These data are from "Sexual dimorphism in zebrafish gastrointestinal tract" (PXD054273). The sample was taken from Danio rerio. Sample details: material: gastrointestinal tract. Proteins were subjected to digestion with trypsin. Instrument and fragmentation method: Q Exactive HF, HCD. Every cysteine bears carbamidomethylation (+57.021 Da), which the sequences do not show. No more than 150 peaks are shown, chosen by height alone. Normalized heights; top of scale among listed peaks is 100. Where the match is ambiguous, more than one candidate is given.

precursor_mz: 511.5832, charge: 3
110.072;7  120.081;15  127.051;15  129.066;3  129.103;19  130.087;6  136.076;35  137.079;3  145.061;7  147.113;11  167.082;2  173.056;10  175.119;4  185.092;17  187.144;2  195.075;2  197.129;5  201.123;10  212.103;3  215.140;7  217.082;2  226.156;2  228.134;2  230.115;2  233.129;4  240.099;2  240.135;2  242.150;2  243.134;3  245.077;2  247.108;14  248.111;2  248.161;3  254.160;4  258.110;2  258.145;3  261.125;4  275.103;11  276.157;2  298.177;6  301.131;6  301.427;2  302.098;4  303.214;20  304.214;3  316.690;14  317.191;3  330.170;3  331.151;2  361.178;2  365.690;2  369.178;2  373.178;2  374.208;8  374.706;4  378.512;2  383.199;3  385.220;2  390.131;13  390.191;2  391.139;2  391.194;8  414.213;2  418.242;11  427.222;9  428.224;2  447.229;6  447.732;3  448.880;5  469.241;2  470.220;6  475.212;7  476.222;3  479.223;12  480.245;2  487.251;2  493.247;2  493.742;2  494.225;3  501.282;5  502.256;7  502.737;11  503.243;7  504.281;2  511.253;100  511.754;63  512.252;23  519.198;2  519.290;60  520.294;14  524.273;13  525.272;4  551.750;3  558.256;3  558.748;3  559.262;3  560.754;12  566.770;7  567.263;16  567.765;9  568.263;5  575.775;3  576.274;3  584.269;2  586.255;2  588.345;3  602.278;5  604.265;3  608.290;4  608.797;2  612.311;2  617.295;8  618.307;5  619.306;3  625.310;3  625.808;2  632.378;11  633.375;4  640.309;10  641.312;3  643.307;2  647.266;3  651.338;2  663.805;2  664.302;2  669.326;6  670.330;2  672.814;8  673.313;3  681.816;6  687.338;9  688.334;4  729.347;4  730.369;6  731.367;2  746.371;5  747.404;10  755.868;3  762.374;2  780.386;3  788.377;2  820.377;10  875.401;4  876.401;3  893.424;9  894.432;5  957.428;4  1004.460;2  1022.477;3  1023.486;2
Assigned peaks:
* 147.11 = y1
* 276.16 = y2
* 390.19 = y3
* 618.31 = y5
* 746.37 = y6
* 893.42 = y7
* 447.23 = y7++
* 1022.48 = y8
* 575.78 = y9++
* 254.16 = b2
* 383.20 = b3
* 640.31 = b5
* 129.10 = y1-H2O
* 130.09 = y1-NH3
* 258.15 = y2-H2O
* 373.18 = y3-NH3
* 729.35 = y6-NH3
* 1004.46 = y8-H2O
* 502.74 = y8-H2O++
* 566.77 = y9-H2O++
* 567.26 = y9-NH3++
* 493.25 = b4-H2O
* 612.31 = a5
* 120.08 = Imm-F
* 447.73 = y7++ 13C
* 503.24 = y8-H2O++ 13C
* 567.77 = y9-NH3++ 13C
* 568.26 = y9-NH3++ 13C2
* 576.27 = y9++ 13C
* 619.31 = y5 13C
* 641.31 = b5 13C
* 894.43 = y7 13C
* 1023.49 = y8 13C
Sequence: RPEQEFQDLNEK
Match confidence: confident
Mods: none
Calculated mass: 1531.7267 Da
Error: +0.7 ppm
Explained intensity: 19%
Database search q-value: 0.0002
Protein match: Programmed cell death protein 10-B (pdcd10b, Q6NWL1)
Location: 93-104
Taxon: Danio rerio
Observed mass: 1531.728 Da
Order not fixed by the main ion series: R1-P2, D8-L9